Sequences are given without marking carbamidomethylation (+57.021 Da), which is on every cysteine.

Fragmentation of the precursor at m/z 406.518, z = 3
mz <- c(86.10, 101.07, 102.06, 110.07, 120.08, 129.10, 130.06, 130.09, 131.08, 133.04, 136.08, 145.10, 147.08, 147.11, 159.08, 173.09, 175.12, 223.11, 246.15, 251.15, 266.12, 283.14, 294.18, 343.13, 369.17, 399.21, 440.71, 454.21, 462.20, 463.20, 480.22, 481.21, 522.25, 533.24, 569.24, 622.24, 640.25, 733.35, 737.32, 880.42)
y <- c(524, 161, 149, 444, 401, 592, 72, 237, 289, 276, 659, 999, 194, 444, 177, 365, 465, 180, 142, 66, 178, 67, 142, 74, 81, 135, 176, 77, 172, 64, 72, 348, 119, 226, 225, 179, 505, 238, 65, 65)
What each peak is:
mz,ion
101.07,Imm-Q
110.07,Imm-H
120.08,Imm-F
129.10,y1-H2O
130.09,y1-NH3
133.04,Imm-C(cam)
147.11,y1
266.12,b2
294.18,y2
369.17,y6^2+
454.21,y3
463.20,b4-H2O
481.21,b4
569.24,y4
737.32,y6
Best hit: HQTNPADCFK
Estimated confidence: 99%
Modified residues: only the fixed ones; Theoretical neutral mass: 1216.5295 Da; Intensity explained: 37%; Bonds covered: 6 of 9; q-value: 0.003; From protein: Ubiquitin carboxyl-terminal hydrolase (100122689, A0A7M7TC85); Location: 437-446; Residues whose order the peaks leave open: H1-Q2, T3-N4, P5-A6

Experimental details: Sample organism: Nasonia vitripennis. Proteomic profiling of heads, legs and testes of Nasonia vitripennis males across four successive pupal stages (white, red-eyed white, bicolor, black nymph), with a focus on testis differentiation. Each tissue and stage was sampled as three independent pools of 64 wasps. enzyme=trypsin. The mass spectrometer used for acquisition was Q Exactive HF.